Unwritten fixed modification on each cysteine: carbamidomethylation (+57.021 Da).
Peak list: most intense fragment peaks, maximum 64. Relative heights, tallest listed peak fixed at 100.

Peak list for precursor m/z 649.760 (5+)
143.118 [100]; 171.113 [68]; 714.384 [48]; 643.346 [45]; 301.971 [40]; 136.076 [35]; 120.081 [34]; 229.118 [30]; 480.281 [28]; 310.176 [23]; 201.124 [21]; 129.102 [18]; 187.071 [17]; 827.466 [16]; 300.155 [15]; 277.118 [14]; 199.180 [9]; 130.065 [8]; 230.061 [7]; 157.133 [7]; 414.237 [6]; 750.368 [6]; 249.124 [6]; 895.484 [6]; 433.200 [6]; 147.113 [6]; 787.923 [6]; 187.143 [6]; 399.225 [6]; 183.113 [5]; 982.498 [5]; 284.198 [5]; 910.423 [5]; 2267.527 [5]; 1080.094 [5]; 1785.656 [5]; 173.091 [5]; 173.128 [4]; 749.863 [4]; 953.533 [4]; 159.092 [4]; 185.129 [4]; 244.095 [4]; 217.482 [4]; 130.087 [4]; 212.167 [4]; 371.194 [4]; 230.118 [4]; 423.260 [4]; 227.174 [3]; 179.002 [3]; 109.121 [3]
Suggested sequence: AVLDAATIAGLHPLHLIHETTATALAYGIYK
Chance of being right: 90%
Chemical formula: C150H238N38O42 | Cleavages seen: 10 of 30 | Neutral mass: 3243.764 Da
Identified fragments:
147.113 → y1 +K
310.176 → y2 +Y
423.260 → y3 +I
480.281 → y4 +G
643.346 → y5 +Y
714.384 → y6 +A
827.466 → y7 +L
414.237 → y7 2+
171.113 → b2 +AV
284.198 → b3 +L
399.225 → b4 +D
129.102 → y1-H2O
130.087 → y1-NH3
143.118 → a2
157.133 → internal-IA-CO
173.091 → internal-AT
185.129 → internal-IA
187.071 → internal-DA
199.180 → internal-LI-CO
201.124 → internal-LD-CO
227.174 → internal-LI
229.118 → internal-LD
300.155 → internal-LDA
371.194 → internal-LDAA
136.076 → Imm-Y

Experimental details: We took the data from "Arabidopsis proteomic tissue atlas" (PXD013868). Species sampled: Arabidopsis thaliana. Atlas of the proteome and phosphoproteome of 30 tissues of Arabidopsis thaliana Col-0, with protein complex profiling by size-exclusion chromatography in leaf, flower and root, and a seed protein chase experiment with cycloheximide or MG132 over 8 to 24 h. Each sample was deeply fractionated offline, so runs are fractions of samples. Sample details: strain: Columbia-0; genotype: wild type. Digested with trypsin. Instrument used: Q Exactive HF. Fragmentation used: HCD.